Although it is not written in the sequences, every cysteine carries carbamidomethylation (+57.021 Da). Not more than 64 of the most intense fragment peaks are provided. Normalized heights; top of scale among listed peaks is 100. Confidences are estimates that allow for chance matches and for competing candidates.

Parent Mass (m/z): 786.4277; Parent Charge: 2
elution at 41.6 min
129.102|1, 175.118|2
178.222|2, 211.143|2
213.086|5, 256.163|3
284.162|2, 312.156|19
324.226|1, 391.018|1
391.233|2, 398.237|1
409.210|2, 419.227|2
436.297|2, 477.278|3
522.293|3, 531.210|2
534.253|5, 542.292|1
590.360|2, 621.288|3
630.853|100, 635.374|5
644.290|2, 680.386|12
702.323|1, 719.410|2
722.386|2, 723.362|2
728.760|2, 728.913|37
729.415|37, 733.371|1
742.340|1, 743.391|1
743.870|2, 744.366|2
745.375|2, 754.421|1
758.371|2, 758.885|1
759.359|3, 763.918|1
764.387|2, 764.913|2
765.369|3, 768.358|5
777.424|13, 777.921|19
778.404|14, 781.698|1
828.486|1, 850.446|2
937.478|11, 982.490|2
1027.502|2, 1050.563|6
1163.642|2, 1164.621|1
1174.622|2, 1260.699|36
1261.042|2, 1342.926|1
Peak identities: 175.118 = y1, 477.278 = y4, 590.360 = y5, 719.410 = y6, 850.446 = y7, 937.478 = y8, 1050.563 = y9, 1163.642 = y10, 1260.699 = y11, 630.853 = y11^2+, 680.386 = y12^2+, 728.913 = y13^2+, 213.086 = b2, 312.156 = b3, 409.210 = b4, 522.293 = b5, 635.374 = b6, 982.490 = b9, 284.162 = a3, 777.424 = parent-18^2+, 777.921 = parent-17^2+, 211.143 = internal-PI, 324.226 = internal-PII, 729.415 = y13^2+ isotope
Sequence: DPVPIISMEISSKR, probability 99%
Elemental formula: C68H118N18O22S; Monoisotopic mass: 1570.8389 Da; Error: +1.3 ppm; Matched intensity: 78%; Neutral mass: 1570.841 Da

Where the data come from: Fragmentation mode: HCD. Source: synthetic peptides.